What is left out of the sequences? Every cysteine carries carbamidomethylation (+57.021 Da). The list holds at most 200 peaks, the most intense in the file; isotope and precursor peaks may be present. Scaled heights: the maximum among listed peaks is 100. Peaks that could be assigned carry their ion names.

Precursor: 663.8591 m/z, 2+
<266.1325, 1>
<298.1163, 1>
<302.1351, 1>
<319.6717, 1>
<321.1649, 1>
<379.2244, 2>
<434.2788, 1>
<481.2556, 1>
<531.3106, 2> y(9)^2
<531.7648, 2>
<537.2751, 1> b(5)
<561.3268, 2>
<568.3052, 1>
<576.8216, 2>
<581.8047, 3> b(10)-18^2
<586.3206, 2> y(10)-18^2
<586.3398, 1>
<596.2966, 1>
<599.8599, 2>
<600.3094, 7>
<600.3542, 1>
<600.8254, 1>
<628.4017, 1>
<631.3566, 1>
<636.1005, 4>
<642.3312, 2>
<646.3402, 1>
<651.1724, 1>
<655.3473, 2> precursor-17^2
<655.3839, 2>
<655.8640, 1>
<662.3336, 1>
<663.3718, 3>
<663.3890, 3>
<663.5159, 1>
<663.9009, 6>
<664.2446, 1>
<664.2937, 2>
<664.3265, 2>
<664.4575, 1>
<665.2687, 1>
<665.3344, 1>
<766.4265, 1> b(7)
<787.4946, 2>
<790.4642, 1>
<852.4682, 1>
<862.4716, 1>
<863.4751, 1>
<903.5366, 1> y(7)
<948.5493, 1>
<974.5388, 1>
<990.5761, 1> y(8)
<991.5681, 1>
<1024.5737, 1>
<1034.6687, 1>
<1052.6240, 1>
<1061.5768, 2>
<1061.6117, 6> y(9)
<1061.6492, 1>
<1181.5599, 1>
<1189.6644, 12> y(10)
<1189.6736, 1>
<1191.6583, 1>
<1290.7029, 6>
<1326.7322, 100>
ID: HQASLKTEREK
Chance of being right: 90%
Mods: none | Chemical formula: C55H95N19O19 | Calculated monoisotopic mass: 1325.7052 Da | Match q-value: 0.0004 | Precursor neutral mass: 1325.704 Da

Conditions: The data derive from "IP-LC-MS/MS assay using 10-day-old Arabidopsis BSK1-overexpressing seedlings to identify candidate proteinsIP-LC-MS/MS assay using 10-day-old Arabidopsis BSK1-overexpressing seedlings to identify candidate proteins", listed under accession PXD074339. organism=Arabidopsis thaliana. Recorded for this sample: material: seedlings; time: 10 days; extract: anti-GFP immunoprecipitation. Protease for the digest: trypsin. Mass spectrometer timsTOF Pro, fragmentation CID.